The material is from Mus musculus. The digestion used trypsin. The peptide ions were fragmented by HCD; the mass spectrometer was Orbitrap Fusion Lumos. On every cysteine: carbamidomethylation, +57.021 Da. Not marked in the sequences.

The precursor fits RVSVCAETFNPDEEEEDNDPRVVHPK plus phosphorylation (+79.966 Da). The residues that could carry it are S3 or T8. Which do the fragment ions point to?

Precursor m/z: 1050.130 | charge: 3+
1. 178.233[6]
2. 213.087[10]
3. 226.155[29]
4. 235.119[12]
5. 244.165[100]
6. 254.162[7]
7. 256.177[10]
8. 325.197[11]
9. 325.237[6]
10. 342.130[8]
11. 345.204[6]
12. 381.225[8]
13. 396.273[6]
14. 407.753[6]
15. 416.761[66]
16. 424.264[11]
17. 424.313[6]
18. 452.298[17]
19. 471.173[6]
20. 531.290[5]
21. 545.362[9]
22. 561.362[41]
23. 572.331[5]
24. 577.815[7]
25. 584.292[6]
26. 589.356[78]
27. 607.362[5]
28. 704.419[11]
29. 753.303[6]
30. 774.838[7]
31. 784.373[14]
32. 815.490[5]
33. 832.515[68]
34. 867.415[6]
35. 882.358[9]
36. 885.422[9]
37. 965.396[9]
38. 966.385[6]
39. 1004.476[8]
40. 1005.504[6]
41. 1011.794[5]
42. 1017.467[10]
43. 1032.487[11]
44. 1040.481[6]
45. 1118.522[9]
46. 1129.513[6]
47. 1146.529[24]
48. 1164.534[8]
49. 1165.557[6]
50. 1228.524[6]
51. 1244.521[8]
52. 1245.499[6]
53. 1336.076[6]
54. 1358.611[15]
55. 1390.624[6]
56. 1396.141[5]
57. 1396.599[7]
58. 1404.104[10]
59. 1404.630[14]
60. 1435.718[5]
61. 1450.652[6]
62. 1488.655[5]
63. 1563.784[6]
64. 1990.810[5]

The site is S3, that is, RVS[Phospho]VCAETFNPDEEEEDNDPRVVHPK. Localization to S3 is in line with b6 at 753.303 and b7 at 882.358; localization to T8 is not.

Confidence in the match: 0.99
Fragment assignments:
- y2, 244.165
- PRVVH internal, 589.356
- y7, 832.515
- y7²⁺, 416.761
- y2-H2O, 226.155
- b10-H3PO4, 1146.529
- PRVV internal, 452.298
- b12-H3PO4, 1358.611
- b7-H3PO4, 784.373
- HP internal, 235.119
- b4-H3PO4, 424.264
- b3-H3PO4, 325.197
- b9-H3PO4, 1032.487
- PD internal, 213.087
- b24-H3PO4²⁺, 1404.104
- p-H3PO4³⁺, 1017.467
- b2, 256.177
- b8-H3PO4, 885.422
- b8-H2O, 965.396
- b7, 882.358
- b10, 1244.521
- y3, 381.225
- PDE internal, 342.130
- PR internal, 254.162
- b8-NH3, 966.385
- PDEE internal, 471.173
- b5-H3PO4, 584.292
- b6, 753.303
- y7-NH3, 815.490
- y9²⁺, 531.290